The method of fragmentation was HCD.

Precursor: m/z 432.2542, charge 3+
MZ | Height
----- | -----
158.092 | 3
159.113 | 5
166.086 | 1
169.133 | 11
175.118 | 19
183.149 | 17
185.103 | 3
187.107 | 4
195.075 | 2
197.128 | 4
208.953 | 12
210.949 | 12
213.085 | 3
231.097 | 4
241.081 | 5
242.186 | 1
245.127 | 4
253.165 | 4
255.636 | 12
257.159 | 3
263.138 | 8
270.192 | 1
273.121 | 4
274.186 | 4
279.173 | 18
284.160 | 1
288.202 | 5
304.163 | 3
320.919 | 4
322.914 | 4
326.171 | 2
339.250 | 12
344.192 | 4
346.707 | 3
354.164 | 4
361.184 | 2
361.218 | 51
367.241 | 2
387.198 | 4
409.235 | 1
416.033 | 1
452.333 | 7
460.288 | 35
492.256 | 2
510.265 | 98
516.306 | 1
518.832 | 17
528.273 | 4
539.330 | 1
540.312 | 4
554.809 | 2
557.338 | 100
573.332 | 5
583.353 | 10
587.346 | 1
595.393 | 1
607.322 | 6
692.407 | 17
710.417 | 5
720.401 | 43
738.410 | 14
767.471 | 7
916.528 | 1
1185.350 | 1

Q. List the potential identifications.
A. EELRPLPVSVR (secure)

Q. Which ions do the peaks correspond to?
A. 158.092 y1-NH3, 159.113 VS-CO internal, 169.133 PV-CO internal, 175.118 y1, 187.107 VS internal, 197.128 PV internal, 231.097 a2, 241.081 b2-H2O, 255.636 b4-H2O++, 257.159 y2-NH3, 270.192 LR internal, 274.186 y2, 279.173 y5++, 284.160 PVS internal, 304.163 b5-H2O++, 344.192 y3-NH3, 354.164 b3-H2O, 361.218 y3, 367.241 LRP internal, 409.235 b7-H2O++, 460.288 y4, 510.265 b4-H2O, 518.832 y9++, 528.273 b4, 539.330 y5-H2O, 540.312 y5-NH3, 557.338 y5, 583.353 y10++, 607.322 b5-H2O, 710.417 a6, 720.401 b6-H2O, 738.410 b6, 767.471 y7, 916.528 b8-H2O